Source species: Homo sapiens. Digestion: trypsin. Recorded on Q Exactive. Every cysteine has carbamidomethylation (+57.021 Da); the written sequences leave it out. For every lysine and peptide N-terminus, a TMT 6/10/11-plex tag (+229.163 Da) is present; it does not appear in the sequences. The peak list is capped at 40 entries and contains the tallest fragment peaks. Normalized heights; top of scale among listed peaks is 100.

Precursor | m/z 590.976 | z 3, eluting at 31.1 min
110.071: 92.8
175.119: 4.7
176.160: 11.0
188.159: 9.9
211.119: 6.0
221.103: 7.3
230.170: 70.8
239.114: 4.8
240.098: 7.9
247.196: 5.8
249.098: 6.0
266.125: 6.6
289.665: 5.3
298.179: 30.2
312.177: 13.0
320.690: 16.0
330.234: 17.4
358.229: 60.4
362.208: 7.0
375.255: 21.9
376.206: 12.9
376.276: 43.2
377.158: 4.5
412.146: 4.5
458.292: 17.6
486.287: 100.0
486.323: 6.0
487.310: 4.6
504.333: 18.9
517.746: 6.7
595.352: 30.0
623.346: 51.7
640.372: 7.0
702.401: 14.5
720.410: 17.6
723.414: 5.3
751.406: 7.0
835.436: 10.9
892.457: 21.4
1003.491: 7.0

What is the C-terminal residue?
Lysine, symbol K.

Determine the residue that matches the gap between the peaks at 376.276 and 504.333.
The gap comes to 128.057. The residue that fits is glutamine (Q), residue mass 128.059.

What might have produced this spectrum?
  QQHQQGDESQK - very high

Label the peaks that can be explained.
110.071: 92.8 [imm(H)]
175.119: 4.7 [?]
176.160: 11.0 [?]
188.159: 9.9 [?]
211.119: 6.0 [?]
221.103: 7.3 [?]
230.170: 70.8 [whole tag]
239.114: 4.8 [?]
240.098: 7.9 [?]
247.196: 5.8 [?]
249.098: 6.0 [?]
266.125: 6.6 [internal QH]
289.665: 5.3 [?]
298.179: 30.2 [?]
312.177: 13.0 [b3^2]
320.690: 16.0 [?]
330.234: 17.4 [a1]
358.229: 60.4 [b1]
362.208: 7.0 [?]
375.255: 21.9 [?]
376.206: 12.9 [b4^2]
376.276: 43.2 [y1]
377.158: 4.5 [?]
412.146: 4.5 [?]
458.292: 17.6 [a2]
486.287: 100.0 [b2]
486.323: 6.0 [y2-H2O]
487.310: 4.6 [y2-NH3]
504.333: 18.9 [y2]
517.746: 6.7 [b7-NH3^2]
595.352: 30.0 [a3]
623.346: 51.7 [b3]
640.372: 7.0 [?]
702.401: 14.5 [y4-H2O]
720.410: 17.6 [y4]
723.414: 5.3 [a4]
751.406: 7.0 [b4]
835.436: 10.9 [y5]
892.457: 21.4 [y6]
1003.491: 7.0 [y7-NH3]

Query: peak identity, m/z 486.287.
The ion b2 gives the peak at m/z 486.287; it corresponds to the first 2 residues (QQ), charge 1+.

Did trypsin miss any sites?
None present.